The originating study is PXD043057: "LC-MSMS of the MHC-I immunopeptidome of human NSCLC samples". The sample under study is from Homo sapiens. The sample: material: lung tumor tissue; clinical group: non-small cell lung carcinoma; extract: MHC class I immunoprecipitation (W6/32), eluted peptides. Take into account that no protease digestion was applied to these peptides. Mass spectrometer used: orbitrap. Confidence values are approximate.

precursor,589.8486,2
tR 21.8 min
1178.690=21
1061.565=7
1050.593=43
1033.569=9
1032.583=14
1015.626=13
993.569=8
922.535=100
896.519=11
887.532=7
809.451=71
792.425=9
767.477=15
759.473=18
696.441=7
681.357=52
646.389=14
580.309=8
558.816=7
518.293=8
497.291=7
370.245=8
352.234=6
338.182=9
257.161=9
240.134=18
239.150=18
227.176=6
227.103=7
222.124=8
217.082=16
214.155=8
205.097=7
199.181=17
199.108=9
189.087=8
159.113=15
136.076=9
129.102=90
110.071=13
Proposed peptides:
1) KQIKTIERY 0.99
Formula: C53H91N15O15
Precursor error: +0.6 ppm
Intensity explained: 55%
Bond coverage: 6 of 8
Protein match: Rho family-interacting cell polarization regulator 2 (RIPOR2, Q9Y4F9)
Species: Homo sapiens
Stretches of unproven order: I6-E7, R8-Y9
Interpreted peaks:
- y2, 338.182
- y4, 580.309
- y5, 681.357
- y6, 809.451
- y7, 922.535
- y8, 1050.593
- b2, 257.161
- b3, 370.245
- y6-NH3, 792.425
- y8-H2O, 1032.583
- y8-NH3, 1033.569
- b2-H2O, 239.150
- b2-NH3, 240.134
- b3-H2O, 352.234
- parent, 1178.690
- immonium Y, 136.076
Apparently also in the isolation window: SVPEAGGPPIKK, charge 2, m/z 590.34; its peaks: y7 696.441, y8 767.477, y9 896.519, y10 993.569